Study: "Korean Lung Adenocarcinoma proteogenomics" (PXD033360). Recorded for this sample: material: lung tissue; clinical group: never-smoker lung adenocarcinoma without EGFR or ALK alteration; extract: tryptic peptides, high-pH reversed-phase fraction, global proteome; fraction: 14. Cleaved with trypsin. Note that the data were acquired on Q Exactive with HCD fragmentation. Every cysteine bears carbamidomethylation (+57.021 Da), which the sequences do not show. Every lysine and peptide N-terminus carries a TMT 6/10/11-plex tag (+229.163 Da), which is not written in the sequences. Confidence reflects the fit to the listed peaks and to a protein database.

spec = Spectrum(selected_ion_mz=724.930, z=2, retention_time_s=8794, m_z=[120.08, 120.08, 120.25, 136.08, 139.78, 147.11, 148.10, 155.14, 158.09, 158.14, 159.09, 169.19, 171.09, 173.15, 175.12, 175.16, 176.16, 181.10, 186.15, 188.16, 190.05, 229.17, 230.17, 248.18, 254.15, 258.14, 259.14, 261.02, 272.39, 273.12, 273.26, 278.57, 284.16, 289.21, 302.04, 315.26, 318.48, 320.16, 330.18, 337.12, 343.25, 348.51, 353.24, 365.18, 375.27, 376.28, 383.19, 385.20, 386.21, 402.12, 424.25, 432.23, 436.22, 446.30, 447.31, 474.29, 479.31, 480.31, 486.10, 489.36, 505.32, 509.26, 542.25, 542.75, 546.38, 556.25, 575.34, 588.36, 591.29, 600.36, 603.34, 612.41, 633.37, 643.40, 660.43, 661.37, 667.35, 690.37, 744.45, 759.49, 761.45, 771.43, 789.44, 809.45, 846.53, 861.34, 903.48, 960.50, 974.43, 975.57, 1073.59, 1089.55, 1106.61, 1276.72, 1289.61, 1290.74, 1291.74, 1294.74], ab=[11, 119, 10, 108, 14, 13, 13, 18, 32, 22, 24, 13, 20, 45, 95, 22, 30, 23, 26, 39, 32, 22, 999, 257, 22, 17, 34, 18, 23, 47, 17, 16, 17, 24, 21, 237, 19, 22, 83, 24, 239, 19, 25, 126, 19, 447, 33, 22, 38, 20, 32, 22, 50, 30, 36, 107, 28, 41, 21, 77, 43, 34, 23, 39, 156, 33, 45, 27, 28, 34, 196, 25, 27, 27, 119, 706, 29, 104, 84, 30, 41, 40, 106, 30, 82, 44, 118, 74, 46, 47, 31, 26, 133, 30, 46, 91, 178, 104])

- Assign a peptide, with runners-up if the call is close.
  IMESVNGLK
Conf.: high

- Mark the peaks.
  230.17 = intact tag | 376.28 = y1 | 343.25 = b1 | 315.26 = a1 | 603.34 = b3 | 546.38 = y3 | 1106.61 = y8 | 660.43 = y4 | 903.48 = b6 | 474.29 = b2 | 789.44 = b5 | 690.37 = b4 | 846.53 = y6 | 489.36 = y2 | 960.50 = b7 | 975.57 = y7 | 575.34 = a3 | 761.45 = a5 | 771.43 = b5-H2O | 1073.59 = b8 | 759.49 = y5 | 446.30 = a2 | 643.40 = y4-NH3

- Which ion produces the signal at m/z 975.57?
  The peak at m/z 975.57 belongs to y7, i.e. the last 7 residues (ESVNGLK), charge 1+.

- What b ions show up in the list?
  b1, b2, b3, b4, b5, b6, b7 and b8.

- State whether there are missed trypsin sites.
  Missed cleavages: none.

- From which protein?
  Superkiller complex protein 2 (SKIC2, Q15477), residues 829 to 837.